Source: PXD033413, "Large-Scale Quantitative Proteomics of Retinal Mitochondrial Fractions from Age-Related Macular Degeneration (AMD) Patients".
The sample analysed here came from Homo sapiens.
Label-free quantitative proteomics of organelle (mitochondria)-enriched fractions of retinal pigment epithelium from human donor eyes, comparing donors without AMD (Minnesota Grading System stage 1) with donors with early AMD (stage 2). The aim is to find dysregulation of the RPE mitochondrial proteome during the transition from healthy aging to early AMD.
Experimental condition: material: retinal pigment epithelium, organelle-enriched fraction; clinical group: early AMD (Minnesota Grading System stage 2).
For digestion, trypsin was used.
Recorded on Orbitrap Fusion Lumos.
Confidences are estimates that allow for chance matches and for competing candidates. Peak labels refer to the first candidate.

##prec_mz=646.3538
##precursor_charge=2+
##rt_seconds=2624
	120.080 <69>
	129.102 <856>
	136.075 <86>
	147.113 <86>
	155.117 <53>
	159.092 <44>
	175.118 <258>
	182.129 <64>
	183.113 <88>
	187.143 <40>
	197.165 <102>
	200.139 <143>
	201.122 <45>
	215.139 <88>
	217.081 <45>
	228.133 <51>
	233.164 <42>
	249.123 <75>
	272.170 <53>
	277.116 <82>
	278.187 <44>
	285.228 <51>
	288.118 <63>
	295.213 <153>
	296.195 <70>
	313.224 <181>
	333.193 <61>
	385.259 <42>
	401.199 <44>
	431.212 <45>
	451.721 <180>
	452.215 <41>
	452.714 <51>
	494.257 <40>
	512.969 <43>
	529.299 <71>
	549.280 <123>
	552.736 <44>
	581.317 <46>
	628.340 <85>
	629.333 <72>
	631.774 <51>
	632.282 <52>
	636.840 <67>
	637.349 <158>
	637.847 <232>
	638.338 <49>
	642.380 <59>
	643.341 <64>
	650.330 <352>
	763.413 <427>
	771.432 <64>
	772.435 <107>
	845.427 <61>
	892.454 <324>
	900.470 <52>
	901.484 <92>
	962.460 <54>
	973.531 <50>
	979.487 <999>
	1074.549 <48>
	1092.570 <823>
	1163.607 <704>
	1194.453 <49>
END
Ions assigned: 175.118: y(1)+, 182.129: b(2)-H2O+, 183.113: b(2)-NH3+, 187.143: internal LT-CO, 200.139: b(2)+, 201.122: internal LS, 215.139: internal LT, 217.081: internal SE, 285.228: a(3)+, 295.213: b(3)-H2O+, 296.195: b(3)-NH3+, 313.224: b(3)+, 431.212: internal SELT, 529.299: b(5)+, 549.280: y(4)+, 637.349: precursor-H2O++, 637.847: precursor-NH3++, 642.380: b(6)+, 650.330: y(5)+, 763.413: y(6)+, 892.454: y(7)+, 962.460: y(8)-NH3+, 979.487: y(8)+, 1092.570: y(9)+, 1163.607: y(10)+
Matches: {"KALSELTTC[Carbamidomethyl]LR": "99%"}
Modifications: carbamidomethylation on C9 | Formula: C54H98N16O18S | Mass error: -2.7 ppm | Intensity explained: 63% | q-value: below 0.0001 | Source protein: Stromal interaction molecule 2 (STIM2, Q9P246) | Taxon: Homo sapiens